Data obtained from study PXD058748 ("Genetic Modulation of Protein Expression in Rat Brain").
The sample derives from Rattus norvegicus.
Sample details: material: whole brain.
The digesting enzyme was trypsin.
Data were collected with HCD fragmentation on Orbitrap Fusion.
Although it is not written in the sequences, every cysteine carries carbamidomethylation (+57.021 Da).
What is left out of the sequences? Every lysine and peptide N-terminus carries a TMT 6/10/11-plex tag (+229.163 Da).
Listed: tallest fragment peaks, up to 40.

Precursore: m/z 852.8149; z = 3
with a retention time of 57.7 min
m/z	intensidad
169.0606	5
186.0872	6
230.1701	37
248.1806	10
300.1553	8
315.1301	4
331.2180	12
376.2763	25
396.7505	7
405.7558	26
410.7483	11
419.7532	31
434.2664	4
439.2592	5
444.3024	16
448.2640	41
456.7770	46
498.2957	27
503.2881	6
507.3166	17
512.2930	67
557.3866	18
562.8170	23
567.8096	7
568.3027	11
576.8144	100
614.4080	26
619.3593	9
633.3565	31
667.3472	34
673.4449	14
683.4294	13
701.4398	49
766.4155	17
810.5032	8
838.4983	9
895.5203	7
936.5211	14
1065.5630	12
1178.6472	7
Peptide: TLLGSHGQELLIEGLVCMK (confidence 0.99)
Mods: only the fixed ones; Molecular formula: C107[13C]8H196N26[15N]2O32S2; Calculated mass: 2555.4221 Da; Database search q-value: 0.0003; Source protein: Neurobeachin (Nbea, A0A8I6AP41); Protein positions: 1902-1920; Species: Rattus norvegicus; Observed mass: 2555.423 Da
Fragment ions:
186.0872: GQ internal
230.1701: tag ion
300.1553: IEG internal
315.1301: GQE internal
331.2180: b1
376.2763: y1
410.7483: b6-H2O++
419.7532: b6++
439.2592: b7-H2O++
444.3024: b2
448.2640: b7++
503.2881: b8-H2O++
507.3166: y2
512.2930: b8++
557.3866: b3
567.8096: b9-H2O++
568.3027: b9-NH3++
576.8144: b9++
614.4080: b4
633.3565: b10++
667.3472: y3
673.4449: a5
683.4294: b5-H2O
701.4398: b5
766.4155: y4
810.5032: a6
838.4983: b6
895.5203: b7
936.5211: y6
1065.5630: y7
1178.6472: y8